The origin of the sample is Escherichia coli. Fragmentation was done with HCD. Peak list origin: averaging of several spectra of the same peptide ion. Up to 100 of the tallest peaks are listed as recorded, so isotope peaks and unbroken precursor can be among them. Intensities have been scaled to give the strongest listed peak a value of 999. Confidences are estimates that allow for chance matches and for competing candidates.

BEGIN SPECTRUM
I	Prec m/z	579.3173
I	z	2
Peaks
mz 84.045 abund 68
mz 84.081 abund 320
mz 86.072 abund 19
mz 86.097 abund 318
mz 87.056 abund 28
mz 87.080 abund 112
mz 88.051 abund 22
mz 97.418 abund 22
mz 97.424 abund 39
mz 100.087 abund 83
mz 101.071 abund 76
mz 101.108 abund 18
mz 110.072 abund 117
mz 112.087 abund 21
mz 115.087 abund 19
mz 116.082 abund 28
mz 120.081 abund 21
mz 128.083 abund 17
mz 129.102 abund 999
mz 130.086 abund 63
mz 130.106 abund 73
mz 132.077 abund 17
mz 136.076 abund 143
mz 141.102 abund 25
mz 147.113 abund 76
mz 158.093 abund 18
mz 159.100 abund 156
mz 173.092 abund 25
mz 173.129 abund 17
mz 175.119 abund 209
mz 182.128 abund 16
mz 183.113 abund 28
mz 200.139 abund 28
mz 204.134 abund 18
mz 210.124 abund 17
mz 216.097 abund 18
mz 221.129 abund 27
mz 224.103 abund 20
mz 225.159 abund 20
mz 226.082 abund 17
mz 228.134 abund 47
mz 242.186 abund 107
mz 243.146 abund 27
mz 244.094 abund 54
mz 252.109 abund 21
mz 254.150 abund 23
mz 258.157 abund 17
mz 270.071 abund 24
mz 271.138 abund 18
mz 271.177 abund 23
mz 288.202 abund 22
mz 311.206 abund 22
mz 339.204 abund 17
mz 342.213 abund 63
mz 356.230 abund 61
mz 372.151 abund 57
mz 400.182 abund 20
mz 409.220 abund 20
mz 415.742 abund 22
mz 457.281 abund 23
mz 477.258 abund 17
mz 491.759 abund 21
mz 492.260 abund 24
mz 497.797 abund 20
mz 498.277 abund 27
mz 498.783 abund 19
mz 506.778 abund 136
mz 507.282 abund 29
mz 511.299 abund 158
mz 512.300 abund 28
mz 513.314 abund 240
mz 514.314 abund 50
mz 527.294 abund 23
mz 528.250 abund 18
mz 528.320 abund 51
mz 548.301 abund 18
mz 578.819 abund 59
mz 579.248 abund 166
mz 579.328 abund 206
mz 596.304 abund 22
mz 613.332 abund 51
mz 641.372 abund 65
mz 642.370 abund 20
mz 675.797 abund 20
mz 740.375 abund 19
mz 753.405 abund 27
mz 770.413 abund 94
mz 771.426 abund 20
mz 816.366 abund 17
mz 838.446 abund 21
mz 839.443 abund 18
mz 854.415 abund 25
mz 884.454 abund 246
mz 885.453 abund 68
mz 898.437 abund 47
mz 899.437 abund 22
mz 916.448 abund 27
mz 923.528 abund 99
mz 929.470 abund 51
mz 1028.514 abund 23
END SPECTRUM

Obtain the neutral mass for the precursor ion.
1156.620 Da, calculated as (m/z − 1.00728) × 2.

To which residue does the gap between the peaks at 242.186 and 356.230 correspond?
The gap equals 114.044 and corresponds to asparagine (N), which has a residue mass of 114.043.

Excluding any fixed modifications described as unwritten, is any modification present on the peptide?
Yes, record dioxidation on E4.

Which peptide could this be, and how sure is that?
{"LKNE[Dioxidation]QPQIR": "99%"}

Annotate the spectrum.
84.05 -> imm(Q-NH3) | 84.08 -> imm(K-NH3) | 86.10 -> imm(L/I) | 87.06 -> imm(N) | 101.07 -> imm(Q) | 101.11 -> imm(K) | 112.09 -> imm(R-NH3) | 158.09 -> y1-NH3 | 175.12 -> y1 | 225.16 -> b2-NH3 | 242.19 -> b2 | 271.18 -> y2-NH3 | 288.20 -> y2 | 339.20 -> b3-NH3 | 356.23 -> b3 | 492.26 -> b8^2+ | 513.31 -> y4 | 514.31 -> y4 iso1 | 641.37 -> y5 | 642.37 -> y5 iso1 | 898.44 -> y7-H2O | 899.44 -> y7-H2O iso1 | 916.45 -> y7